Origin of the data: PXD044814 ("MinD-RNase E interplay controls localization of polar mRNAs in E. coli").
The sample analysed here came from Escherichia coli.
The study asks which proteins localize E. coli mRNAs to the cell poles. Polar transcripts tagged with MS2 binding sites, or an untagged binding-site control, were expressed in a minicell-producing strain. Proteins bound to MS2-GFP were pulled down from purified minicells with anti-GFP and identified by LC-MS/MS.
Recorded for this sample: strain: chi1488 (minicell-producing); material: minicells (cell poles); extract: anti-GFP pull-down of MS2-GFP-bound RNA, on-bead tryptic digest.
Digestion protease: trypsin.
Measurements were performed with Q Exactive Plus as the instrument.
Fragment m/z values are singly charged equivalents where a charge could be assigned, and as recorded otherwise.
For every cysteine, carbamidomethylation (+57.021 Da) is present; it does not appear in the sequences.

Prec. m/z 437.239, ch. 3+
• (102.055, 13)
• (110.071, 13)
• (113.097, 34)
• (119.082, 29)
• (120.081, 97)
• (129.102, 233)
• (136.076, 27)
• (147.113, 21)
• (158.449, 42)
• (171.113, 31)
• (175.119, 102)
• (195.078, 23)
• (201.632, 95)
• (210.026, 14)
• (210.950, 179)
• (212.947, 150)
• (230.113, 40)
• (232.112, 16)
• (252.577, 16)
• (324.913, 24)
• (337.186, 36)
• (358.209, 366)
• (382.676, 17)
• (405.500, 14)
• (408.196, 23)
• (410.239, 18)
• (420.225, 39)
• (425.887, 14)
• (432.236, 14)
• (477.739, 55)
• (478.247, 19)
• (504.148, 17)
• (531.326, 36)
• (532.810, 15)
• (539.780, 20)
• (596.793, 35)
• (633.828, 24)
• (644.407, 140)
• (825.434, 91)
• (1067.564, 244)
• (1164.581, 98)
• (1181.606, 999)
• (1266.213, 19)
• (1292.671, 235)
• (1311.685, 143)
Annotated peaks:
| m/z | ion |
|---|---|
| 175.119 | y1 +R |
| 201.632 | y3 2+ +AR |
| 825.434 | y6 +FFE |
| 477.739 | y7 2+ +E |
| 1067.564 | y8 +I |
| 1181.606 | y9 +N |
| 1164.581 | y9-NH3 |
| 102.055 | E immonium |
| 120.081 | F immonium |
Proposed sequence: KNIEFFEARR
Conf.: 99%
Could also be: none close
Chemical formula: C59H92N18O16; Cleavages seen: 6 of 9; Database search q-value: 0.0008; Precursor neutral mass: 1308.695 Da